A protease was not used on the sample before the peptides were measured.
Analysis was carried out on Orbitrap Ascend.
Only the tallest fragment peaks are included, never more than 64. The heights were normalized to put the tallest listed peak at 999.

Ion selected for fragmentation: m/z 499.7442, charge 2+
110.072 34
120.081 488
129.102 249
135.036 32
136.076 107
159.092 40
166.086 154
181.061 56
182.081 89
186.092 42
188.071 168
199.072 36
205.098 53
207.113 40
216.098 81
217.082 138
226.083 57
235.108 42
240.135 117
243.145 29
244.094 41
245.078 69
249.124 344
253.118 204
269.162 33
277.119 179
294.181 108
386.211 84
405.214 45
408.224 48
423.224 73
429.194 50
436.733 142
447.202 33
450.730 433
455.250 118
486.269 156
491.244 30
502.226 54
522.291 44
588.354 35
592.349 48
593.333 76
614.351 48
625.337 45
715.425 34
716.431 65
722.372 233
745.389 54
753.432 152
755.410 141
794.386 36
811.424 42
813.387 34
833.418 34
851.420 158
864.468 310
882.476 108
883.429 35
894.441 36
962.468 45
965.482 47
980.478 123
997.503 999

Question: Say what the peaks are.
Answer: 120.081 -> immonium F | 166.086 -> y1 | 249.124 -> a2 | 277.119 -> b2 | 294.181 -> y2 | 405.214 -> y3-18 | 423.224 -> y3 | 522.291 -> y4 | 593.333 -> y5 | 722.372 -> y6 | 851.420 -> y7

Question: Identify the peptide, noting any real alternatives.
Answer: FEEAVEKF (firm, 99%)

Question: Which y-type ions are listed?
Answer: y1, y2, y3, y4, y5, y6 and y7.

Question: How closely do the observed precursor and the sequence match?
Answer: That is an error of -1.8 ppm, since the calculated m/z is 499.7451.

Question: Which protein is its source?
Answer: Coatomer subunit alpha (COPA, P53621), residues 1022 to 1029.

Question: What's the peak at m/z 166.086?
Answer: The peak at m/z 166.086 comes from y1, that is, the last residue (F), charge 1+.